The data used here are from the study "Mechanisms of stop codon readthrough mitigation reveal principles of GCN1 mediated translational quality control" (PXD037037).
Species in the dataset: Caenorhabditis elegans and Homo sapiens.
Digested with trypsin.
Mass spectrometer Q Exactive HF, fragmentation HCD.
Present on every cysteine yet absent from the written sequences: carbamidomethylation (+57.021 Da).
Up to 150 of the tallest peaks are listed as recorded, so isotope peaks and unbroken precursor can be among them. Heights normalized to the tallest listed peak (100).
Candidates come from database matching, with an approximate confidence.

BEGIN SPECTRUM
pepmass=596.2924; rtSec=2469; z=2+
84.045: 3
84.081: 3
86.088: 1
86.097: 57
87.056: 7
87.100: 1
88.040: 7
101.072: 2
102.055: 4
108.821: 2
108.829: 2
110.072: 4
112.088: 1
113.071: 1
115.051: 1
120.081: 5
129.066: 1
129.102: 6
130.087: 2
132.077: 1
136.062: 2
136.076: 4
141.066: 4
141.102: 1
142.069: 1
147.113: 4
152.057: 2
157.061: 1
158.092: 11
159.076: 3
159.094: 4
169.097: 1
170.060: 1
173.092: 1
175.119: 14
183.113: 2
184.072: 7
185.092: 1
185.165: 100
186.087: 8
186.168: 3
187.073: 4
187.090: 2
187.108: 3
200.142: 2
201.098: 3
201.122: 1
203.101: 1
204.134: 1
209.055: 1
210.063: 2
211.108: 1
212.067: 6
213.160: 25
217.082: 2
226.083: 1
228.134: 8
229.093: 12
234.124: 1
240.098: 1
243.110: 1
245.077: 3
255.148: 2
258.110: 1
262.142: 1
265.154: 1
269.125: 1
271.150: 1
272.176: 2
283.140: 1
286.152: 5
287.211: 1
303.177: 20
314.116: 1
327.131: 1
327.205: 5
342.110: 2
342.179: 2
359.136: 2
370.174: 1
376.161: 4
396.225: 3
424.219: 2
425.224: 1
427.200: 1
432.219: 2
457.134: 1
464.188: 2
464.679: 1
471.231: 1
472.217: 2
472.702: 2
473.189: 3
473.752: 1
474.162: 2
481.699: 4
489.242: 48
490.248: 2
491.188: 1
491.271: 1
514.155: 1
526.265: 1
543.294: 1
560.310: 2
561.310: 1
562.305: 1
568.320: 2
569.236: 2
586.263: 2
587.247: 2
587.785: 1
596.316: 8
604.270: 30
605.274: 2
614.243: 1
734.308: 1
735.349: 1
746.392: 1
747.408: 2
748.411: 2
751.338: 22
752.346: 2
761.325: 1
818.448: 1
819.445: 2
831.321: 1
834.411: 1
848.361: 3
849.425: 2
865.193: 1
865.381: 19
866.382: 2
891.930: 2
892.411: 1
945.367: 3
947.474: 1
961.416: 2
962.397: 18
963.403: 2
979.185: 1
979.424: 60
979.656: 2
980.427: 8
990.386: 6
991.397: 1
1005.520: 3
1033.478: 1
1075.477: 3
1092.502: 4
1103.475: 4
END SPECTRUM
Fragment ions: y_1 +R at 175.119, y_2 +Q at 303.177, y_3 +E at 432.219, y_4 +G at 489.242, y_5 +D at 604.270, y_6 +F at 751.338, y_7 +N at 865.381, y_8 +N at 979.424, y_9 +I at 1092.502, b_2 +VI at 213.160, b_3 +N at 327.205, y_1-NH3 at 158.092, y_2-NH3 at 286.152, y_4-H2O at 471.231, y_4-NH3 at 472.217, y_5-H2O at 586.263, y_5-NH3 at 587.247, y_6-NH3 at 734.308, y_7-NH3 at 848.361, y_8-H2O at 961.416, y_8-NH3 at 962.397, y_8-NH3 2+ at 481.699, y_9-NH3 at 1075.477, b_4-NH3 at 424.219, a_2 at 185.165, GE-CO internal at 159.076, GE internal at 187.073, IN-CO internal at 200.142, NN-CO internal at 201.098, IN internal at 228.134, NN internal at 229.093, EQ-H2O internal at 240.098, EQ internal at 258.110, INN internal at 342.179, NNF internal at 376.161, NNFD internal at 491.188, Imm-E-H2O at 84.045, Imm-L/I at 86.097, Imm-N at 87.056, Imm-D at 88.040, Imm-Q at 101.072, Imm-E at 102.055, Imm-R-NH3 at 112.088, Imm-F at 120.081, Imm-L/I iso1 at 87.100, y_1-NH3 iso1 at 159.094, a_2 iso1 at 186.168, b_4-NH3 iso1 at 425.224, y_4 iso1 at 490.248, y_5 iso1 at 605.274, y_6 iso1 at 752.346, y_7 iso1 at 866.382, y_8-NH3 iso1 at 963.403, y_8 iso1 at 980.427
What it could be:
#1 VINNFDGEQR	almost certain, 99%
Modified residues: none; Calculated monoisotopic mass: 1190.5680 Da; Share of listed intensity explained: 75%; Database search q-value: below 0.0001; Protein match: Probable protein phosphatase 2C T23F11.1 (ppm-2, P49596); Position in protein: 325-334; Stretches of unproven order: none